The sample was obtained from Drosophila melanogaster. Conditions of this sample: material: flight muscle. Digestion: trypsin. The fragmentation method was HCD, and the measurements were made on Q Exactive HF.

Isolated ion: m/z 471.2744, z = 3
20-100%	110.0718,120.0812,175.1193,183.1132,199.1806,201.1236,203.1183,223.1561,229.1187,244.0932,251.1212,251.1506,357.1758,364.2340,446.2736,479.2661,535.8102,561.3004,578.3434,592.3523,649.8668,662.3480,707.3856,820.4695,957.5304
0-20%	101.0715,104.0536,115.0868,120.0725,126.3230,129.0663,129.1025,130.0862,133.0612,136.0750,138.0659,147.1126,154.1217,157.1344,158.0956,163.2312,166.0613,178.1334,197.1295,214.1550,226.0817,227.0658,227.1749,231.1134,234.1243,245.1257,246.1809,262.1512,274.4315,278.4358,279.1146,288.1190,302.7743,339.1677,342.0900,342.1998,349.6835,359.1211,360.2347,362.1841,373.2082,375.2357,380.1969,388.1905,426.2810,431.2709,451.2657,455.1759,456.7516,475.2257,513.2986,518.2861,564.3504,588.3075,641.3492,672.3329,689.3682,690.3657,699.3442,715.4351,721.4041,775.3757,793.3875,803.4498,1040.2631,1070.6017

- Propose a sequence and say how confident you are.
  IDILHLEFAK(+57.02)R
Conf.: 90%

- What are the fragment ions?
  110.0718	imm H
120.0812	imm F
175.1193	y(1)
199.1806	internal IL-CO
201.1236	a(2)
223.1561	internal LH-CO
227.1749	internal IL
229.1187	b(2)
251.1506	internal LH
342.1998	b(3)
360.2347	y(2)
362.1841	internal HLE-H2O
364.2340	internal ILH
380.1969	internal HLE
431.2709	y(3)
479.2661	y(7)++
535.8102	y(8)++
564.3504	a(5)
578.3434	y(4)
592.3523	b(5)
641.3492	y(10)-NH3++
649.8668	y(10)++
689.3682	y(5)-H2O
690.3657	y(5)-NH3
707.3856	y(5)
803.4498	y(6)-NH3
820.4695	y(6)
957.5304	y(7)
1070.6017	y(8)

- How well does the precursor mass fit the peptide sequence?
  The m/z calculates to 471.2734, so the error is +2.1 ppm.

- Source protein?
  Alpha-actinin, sarcomeric (Actn, P18091), residues 539 to 549.